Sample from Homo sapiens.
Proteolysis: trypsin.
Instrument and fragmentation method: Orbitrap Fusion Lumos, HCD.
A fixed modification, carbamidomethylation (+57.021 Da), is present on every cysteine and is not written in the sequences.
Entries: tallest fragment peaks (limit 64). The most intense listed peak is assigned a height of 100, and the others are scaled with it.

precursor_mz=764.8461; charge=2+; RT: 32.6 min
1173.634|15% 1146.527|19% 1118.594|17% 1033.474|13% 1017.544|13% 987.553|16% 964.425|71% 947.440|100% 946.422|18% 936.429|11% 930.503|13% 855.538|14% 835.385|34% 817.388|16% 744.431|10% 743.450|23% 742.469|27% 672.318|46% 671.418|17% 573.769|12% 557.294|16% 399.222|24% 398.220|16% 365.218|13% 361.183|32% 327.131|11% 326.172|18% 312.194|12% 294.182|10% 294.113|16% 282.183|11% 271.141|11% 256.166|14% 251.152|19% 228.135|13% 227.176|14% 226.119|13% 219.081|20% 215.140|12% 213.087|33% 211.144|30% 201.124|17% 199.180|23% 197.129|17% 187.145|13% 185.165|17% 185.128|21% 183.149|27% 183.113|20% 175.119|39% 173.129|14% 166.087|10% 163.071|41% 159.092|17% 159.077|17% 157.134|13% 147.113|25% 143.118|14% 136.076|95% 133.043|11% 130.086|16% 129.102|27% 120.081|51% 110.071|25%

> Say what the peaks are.
y2 +SG	163.071
y3 +M	294.113
b2 +PL	211.144
b3 +T	312.194
b4 +S	399.222
b6 +AS	557.294
b7 +D	672.318
b8 +Y	835.385
b9 +E	964.425
b3-H2O	294.182
b9-H2O	946.422
b11-H2O	1146.527
a2	183.149
a9	936.429
immonium Y	136.076

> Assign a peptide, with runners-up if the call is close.
PLTSASDYEISAMSG
Certainty: almost certain

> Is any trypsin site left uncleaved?
No, none.

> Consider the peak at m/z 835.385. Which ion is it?
m/z 835.385 represents b8, namely the first 8 residues (PLTSASDY), charge 1+.

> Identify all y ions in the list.
y2 and y3.

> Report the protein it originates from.
TBC1 domain family member 9 (TBC1D9, Q6ZT07), residues 1252 to 1266.